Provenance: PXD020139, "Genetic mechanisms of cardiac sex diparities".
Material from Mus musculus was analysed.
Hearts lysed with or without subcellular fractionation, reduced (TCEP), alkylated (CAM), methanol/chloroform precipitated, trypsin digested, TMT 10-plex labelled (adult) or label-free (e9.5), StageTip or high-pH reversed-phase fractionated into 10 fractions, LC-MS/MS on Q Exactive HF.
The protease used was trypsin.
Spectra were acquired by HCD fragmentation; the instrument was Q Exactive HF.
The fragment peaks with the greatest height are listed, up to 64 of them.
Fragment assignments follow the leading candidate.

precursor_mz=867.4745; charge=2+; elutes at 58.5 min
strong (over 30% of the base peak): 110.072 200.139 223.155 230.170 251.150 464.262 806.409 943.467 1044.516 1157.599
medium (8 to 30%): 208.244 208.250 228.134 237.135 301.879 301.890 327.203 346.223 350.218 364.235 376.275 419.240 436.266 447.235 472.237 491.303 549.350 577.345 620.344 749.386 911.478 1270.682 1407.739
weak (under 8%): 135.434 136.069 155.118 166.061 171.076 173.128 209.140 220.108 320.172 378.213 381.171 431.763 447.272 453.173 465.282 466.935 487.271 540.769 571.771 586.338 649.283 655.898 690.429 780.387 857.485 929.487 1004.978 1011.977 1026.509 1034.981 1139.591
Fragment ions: 491.303 y2 +K(tmt)D, 620.344 y3 +E, 749.386 y4 +E, 806.409 y5 +G, 943.467 y6 +H, 472.237 y6²⁺, 1044.516 y7 +T, 1157.599 y8 +I, 1270.682 y9 +I, 1407.739 y10 +H, 228.134 b2 +NL, 327.203 b3 +V, 464.262 b4 +H, 577.345 b5 +I, 690.429 b6 +I, 1026.509 y7-H2O, 1139.591 y8-H2O, 447.235 b4-NH3, 200.139 a2, 436.266 a4, 549.350 a5, 209.140 VH-CO internal, 223.155 HI-CO internal, 237.135 VH internal, 251.150 HI internal, 350.218 LVH internal, 364.235 HII internal, 453.173 HGEE internal, 465.282 HIIT internal, 110.072 imm H, 230.170 tag ion
Sequences that fit:
- NLVHIITHGEEK(tmt)D, probability 0.99
Formula: C73[13C]4H125N20[15N]O24
Monoisotopic mass: 1732.9311 Da
Mass error: +1.9 ppm
Bonds covered: 10 of 12
From protein: Myosin regulatory light chain 2, ventricular/cardiac muscle isoform (Myl2, P51667)
Position in protein: 154-166
Species: Mus musculus
Precursor neutral mass: 1732.934 Da
Order not shown by the fragments: N1-L2, K12-D13